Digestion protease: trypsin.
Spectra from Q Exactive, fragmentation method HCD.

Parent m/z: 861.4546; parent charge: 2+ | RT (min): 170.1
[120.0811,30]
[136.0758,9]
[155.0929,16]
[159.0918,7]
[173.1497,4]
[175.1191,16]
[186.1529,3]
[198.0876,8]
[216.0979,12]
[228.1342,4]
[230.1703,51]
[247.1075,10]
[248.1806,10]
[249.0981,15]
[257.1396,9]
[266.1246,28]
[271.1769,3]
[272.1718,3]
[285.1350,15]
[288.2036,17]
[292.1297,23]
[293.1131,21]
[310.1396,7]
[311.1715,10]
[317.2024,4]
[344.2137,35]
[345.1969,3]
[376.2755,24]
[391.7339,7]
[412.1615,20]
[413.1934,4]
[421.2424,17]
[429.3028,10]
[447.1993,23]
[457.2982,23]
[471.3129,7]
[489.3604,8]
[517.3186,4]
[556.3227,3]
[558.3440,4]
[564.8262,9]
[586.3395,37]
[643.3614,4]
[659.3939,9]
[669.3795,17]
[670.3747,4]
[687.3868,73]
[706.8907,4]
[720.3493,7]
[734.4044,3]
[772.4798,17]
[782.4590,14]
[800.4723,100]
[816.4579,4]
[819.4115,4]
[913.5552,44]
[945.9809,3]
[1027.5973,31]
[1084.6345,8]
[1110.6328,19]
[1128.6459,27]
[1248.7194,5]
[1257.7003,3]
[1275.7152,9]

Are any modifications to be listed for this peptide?
Yes. What should be reported: a TMT 6/10/11-plex tag on the N-terminus.

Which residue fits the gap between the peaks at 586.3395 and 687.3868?
With a residue mass of 101.0477, threonine (T) matches the gap of 101.0473.

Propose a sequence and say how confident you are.
(tmt)-NIETIINTFHQY (99%)

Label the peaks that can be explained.
800.4723  b5
687.3868  b4
230.1703  whole tag
913.5552  b6
586.3395  b3
344.2137  b1
1027.5973  b7
120.0811  Imm-F
266.1246  HQ internal
1128.6459  b8
292.1297  y2-H2O
457.2982  b2
447.1993  y3
293.1131  y2-NH3
1110.6328  b8-H2O
669.3795  b4-H2O
772.4798  a5
285.1350  FH internal
782.4590  b5-H2O
216.0979  NT internal
429.3028  a2
257.1396  FH-CO internal
1275.7152  b9
136.0758  Imm-Y
659.3939  a4
198.0876  NT-H2O internal
310.1396  y2
228.1342  IN internal
706.8907  b10++
558.3440  a3
413.1934  FHQ internal
1257.7003  b9-H2O